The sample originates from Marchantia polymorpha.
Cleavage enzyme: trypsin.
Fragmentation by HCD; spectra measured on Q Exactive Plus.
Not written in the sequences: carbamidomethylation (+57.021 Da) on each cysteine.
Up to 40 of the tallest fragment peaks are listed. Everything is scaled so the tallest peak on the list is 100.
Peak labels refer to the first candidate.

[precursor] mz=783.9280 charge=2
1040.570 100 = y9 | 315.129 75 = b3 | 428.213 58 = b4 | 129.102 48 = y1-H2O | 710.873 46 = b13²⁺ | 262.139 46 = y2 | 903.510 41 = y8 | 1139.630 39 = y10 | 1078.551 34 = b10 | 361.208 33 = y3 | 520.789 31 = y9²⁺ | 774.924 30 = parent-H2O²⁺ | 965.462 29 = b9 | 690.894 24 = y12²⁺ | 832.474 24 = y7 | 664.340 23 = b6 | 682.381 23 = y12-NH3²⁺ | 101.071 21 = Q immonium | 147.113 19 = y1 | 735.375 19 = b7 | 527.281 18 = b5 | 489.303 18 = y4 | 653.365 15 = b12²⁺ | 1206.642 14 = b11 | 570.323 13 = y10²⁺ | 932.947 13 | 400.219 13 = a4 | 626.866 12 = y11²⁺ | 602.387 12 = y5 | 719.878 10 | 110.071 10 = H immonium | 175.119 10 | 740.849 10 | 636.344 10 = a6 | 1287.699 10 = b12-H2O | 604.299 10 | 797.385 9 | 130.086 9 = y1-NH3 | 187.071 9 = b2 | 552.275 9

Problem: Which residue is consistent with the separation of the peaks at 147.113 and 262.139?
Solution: Gap of 115.026 observed, consistent with residue mass 115.027 for aspartate (D).

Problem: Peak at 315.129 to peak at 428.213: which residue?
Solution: The difference is 113.084, which corresponds to leucine or isoleucine (L/I), residue mass 113.084.

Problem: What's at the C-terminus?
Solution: K, lysine.

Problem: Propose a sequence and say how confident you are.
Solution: {"ADQLVHATEIKVDK": "99%"}